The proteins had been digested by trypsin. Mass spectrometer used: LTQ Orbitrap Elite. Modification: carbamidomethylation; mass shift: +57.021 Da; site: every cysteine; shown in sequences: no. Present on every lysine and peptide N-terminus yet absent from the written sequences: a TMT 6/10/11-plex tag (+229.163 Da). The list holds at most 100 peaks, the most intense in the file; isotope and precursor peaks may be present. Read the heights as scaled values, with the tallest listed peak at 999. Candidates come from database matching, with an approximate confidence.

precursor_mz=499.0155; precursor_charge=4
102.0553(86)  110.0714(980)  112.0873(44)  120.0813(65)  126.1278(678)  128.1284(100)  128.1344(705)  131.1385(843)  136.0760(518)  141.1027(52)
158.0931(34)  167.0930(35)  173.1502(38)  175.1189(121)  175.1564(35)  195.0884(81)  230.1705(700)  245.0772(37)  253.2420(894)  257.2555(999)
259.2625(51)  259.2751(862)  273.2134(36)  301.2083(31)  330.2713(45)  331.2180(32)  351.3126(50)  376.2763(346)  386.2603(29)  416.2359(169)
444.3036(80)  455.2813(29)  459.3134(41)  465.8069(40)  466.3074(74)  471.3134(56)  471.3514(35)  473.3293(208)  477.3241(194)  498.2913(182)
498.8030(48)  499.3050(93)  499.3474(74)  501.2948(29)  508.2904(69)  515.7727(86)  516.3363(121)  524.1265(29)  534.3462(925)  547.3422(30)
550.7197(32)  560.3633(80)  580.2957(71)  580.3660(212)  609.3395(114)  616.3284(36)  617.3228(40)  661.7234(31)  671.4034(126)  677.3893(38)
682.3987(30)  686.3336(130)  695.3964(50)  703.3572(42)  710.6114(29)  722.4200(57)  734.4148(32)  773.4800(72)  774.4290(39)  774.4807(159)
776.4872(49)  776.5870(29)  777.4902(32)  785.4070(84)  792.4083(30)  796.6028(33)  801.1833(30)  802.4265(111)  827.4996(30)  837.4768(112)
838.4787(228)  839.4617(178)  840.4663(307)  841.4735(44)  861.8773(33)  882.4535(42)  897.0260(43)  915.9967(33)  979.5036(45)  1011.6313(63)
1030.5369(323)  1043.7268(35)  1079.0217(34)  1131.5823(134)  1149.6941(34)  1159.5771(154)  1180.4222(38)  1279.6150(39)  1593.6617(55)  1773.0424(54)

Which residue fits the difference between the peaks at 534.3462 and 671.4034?
The match is histidine (H): gap 137.0572, residue mass 137.0589.

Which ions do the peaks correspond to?
- y1, 376.2763
- y2, 477.3241
- y3, 534.3462
- y4, 671.4034
- b2, 501.2948
- b3, 616.3284
- b4, 703.3572
- b5, 802.4265
- b7, 1030.5369
- b7 2+, 515.7727
- b8, 1159.5771
- b8 2+, 580.2957
- y2-H2O, 459.3134
- y3-H2O, 516.3363
- b4-NH3, 686.3336
- b5-NH3, 785.4070
- a5, 774.4290
- a8, 1131.5823
- imm E, 102.0553
- imm H, 110.0714
- imm R-NH3, 112.0873
- imm Y, 136.0760
- cleaved tag, 230.1705
- tag reporter, 126.1278
- tag reporter, 128.1284
- tag reporter, 128.1344
- tag reporter, 131.1385

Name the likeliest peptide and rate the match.
RDDSVIDEYHGTK (99%)

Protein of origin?
Prolyl endopeptidase (MGAL_10B066831, A0A8B6BMG3), residues 10 to 22.